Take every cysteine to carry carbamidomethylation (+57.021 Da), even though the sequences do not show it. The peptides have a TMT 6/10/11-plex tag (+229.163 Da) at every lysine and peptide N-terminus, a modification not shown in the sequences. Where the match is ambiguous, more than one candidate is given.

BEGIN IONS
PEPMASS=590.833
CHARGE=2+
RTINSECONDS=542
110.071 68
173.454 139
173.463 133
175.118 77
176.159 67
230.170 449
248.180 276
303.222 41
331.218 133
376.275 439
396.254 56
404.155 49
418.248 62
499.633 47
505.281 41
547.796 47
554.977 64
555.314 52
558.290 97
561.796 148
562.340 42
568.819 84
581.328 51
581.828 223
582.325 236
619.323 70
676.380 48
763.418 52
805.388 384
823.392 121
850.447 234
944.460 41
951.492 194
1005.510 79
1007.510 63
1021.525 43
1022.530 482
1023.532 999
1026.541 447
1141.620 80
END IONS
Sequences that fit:
1) TSSNADK (prob. 0.99)
Mods: only the fixed ones; Theoretical neutral mass: 1179.6501 Da; Backbone bonds with an ion: 5 of 6; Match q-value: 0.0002; Measured neutral mass: 1179.651 Da; Stretches of unproven order: A5-D6
Annotated peaks:
mz,ion
230.170,intact tag
303.222,a_1
331.218,b_1
376.275,y_1
418.248,b_2
505.281,b_3
562.340,y_3
581.828,precursor-H2O++
582.325,precursor-NH3++
619.323,b_4
676.380,y_4
763.418,y_5
805.388,b_6
850.447,y_6

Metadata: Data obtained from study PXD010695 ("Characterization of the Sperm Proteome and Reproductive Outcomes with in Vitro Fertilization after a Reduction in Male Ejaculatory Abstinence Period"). organism=Homo sapiens. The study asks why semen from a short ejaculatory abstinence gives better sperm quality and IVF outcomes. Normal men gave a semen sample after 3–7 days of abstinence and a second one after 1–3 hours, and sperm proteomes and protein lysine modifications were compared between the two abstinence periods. Sample conditions: material: sperm from semen; clinical group: normal. Enzyme: trypsin. Precursors were fragmented using HCD; instrument: Orbitrap Fusion.